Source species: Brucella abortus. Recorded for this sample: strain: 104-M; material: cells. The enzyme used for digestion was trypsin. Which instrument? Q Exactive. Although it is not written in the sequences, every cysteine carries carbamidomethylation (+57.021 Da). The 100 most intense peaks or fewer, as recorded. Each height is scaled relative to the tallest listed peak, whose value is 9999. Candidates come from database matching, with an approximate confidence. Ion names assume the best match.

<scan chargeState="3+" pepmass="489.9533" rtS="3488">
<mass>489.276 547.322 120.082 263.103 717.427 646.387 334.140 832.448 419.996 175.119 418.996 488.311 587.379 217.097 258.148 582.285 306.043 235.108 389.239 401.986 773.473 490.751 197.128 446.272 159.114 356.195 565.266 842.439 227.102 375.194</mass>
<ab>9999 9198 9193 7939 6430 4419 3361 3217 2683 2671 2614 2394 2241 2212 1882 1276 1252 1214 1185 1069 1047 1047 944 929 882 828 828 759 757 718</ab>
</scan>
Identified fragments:
| m/z | ion |
|---|---|
| 488.31 | y4 |
| 587.38 | y5 |
| 258.15 | y2-H2O |
| 582.29 | b5 |
| 389.24 | y3 |
| 773.47 | y7 |
| 356.20 | b3 |
| 565.27 | b5-NH3 |
Plausible peptides:
1. QINPELSVVVLEK [0.99]
Modified residues: none; Monoisotopic mass: 1466.8344 Da; Precursor error: +2.5 ppm; Share of listed intensity explained: 14%; Bonds covered: 6 of 12; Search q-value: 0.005; Protein match: Electron transfer flavoprotein-ubiquinone oxidoreductase (BruAb1_0640, Q57EB9); Taxon: Brucella abortus; Residues the ladder does not order: Q1-N3, P4-E5, S7-V8, L11-K13